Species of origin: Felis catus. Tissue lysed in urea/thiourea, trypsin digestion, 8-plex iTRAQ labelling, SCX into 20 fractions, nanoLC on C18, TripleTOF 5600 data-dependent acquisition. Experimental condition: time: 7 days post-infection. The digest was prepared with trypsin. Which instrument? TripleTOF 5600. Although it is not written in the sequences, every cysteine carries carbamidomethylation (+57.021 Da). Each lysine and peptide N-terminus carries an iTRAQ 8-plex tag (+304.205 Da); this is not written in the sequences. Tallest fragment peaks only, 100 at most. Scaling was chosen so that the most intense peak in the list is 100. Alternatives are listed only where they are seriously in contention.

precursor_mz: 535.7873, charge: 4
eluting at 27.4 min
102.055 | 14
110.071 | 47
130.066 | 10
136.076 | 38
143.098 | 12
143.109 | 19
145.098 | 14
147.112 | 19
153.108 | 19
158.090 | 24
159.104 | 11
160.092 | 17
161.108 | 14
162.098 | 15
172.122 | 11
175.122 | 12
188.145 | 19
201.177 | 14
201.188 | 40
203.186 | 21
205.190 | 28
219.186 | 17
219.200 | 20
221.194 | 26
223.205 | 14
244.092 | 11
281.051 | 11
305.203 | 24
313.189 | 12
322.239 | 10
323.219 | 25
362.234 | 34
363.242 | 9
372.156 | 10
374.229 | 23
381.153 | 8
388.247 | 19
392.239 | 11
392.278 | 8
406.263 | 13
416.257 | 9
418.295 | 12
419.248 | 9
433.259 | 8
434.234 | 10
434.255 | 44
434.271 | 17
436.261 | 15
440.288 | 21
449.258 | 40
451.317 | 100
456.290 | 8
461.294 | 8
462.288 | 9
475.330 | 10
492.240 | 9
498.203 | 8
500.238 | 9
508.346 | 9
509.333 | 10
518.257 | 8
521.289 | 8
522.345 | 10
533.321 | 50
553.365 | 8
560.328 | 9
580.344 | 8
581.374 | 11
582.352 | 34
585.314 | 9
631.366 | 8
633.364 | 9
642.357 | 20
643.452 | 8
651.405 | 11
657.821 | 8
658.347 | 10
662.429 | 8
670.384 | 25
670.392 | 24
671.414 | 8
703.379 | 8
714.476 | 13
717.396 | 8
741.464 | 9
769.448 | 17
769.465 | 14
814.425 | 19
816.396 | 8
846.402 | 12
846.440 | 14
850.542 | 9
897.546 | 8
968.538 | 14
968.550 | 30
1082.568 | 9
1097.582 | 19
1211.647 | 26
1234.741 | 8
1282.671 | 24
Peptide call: EVHVQAENAEFMK
Probability: 0.99
PTMs: only the fixed ones
Chemical formula: C80[13C]14H150N24[15N]2O28S
Explained intensity: 29%
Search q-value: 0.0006
From protein: Heme oxygenase (HMOX1, A0ABI7Z282)
Annotation: imm E = 102.055; imm H = 110.071; a1 = 406.263; b1 = 434.255; b5++ = 449.258; y1 = 451.317; b2 = 533.321; y2 = 582.352; b3 = 670.384; b4 = 769.448; b6 = 968.550; b7 = 1097.582; b8 = 1211.647; b9 = 1282.671